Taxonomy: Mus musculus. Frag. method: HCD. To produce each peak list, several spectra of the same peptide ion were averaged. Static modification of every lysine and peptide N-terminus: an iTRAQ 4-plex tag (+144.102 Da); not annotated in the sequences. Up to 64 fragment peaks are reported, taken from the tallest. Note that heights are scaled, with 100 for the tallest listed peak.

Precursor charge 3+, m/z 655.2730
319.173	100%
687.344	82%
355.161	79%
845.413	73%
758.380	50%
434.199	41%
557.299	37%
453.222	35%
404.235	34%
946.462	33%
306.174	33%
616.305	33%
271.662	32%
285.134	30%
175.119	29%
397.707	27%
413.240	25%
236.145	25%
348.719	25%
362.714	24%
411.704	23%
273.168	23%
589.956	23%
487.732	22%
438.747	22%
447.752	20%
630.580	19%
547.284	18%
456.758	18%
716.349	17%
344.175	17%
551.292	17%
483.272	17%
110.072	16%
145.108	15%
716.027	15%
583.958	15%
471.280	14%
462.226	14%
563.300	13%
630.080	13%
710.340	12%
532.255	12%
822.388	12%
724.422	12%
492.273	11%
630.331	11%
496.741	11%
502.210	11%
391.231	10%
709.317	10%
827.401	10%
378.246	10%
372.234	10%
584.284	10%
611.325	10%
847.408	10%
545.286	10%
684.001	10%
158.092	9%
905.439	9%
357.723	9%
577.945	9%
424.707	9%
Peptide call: S[+79.9663]RTAS[+79.9663]LTSAAS[+79.9663]IDGSR
ID confidence: 50%
Other possibilities: SRT[+79.9663]AS[+79.9663]LTSAAS[+79.9663]IDGSR (45%)
Same sequence; the site is what is uncertain.
Protein match: Protein NDRG2 (Ndrg2, Q9QYG0); Protein positions: 328-343
Peak annotations (top candidate): 319.17 is y3, 687.34 is y7-H3PO4, 355.16 is b5-H3PO4^2, 845.41 is y9-H3PO4, 758.38 is y8-H3PO4, 434.20 is y4, 946.46 is y10-H3PO4, 616.31 is y6-H3PO4, 271.66 is b4-H3PO4^2, 285.13 is b3^2, 175.12 is y1, 236.15 is b3-H3PO4^2, 411.70 is b6-H3PO4^2, 547.28 is y5, 344.18 is y7-H3PO4^2, 145.11 is intact tag, 471.28 is b3-H3PO4, 462.23 is b7-H3PO4^2, 502.21 is b7-H2O^2, 709.32 is b5-H3PO4, 158.09 is y1-NH3